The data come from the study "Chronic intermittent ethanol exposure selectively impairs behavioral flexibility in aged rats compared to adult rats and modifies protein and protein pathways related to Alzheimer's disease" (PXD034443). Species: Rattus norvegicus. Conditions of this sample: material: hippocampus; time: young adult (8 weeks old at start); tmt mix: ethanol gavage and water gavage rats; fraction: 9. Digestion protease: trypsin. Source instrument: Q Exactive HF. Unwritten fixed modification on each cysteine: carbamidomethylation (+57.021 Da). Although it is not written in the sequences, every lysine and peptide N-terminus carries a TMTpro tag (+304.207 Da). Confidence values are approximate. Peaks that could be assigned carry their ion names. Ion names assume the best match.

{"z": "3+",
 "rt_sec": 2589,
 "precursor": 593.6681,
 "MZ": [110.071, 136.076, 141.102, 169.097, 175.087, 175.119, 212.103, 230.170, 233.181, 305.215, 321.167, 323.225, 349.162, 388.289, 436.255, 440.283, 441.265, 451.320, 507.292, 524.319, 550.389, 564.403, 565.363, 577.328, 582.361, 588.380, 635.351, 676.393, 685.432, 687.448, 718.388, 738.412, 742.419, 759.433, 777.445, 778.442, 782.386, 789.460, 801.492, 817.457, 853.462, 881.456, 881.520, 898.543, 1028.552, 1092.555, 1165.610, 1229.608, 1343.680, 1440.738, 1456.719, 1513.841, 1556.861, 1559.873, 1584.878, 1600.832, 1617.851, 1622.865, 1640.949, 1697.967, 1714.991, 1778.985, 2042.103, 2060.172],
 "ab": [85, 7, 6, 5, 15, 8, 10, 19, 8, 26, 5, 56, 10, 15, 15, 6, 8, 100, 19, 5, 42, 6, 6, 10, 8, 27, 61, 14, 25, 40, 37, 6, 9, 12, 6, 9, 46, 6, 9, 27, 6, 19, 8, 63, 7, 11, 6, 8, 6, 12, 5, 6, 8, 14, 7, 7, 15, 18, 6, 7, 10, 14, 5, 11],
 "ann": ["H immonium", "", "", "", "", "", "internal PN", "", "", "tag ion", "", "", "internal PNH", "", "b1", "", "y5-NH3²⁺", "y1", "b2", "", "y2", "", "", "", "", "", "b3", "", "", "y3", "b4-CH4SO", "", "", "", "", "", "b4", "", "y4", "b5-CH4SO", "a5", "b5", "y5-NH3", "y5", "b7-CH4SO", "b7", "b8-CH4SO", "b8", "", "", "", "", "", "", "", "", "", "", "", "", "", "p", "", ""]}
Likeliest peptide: MAQM(ox)VPNHVK
Confidence: near certain, 99%
Modified residues: oxidation on M4
Calculated monoisotopic mass: 1777.9828 Da
Bond coverage: 9 of 9
From protein: Epoxide hydrolase 1 (Ephx1, P07687)
Organism: Rattus norvegicus
Order not shown by the fragments: none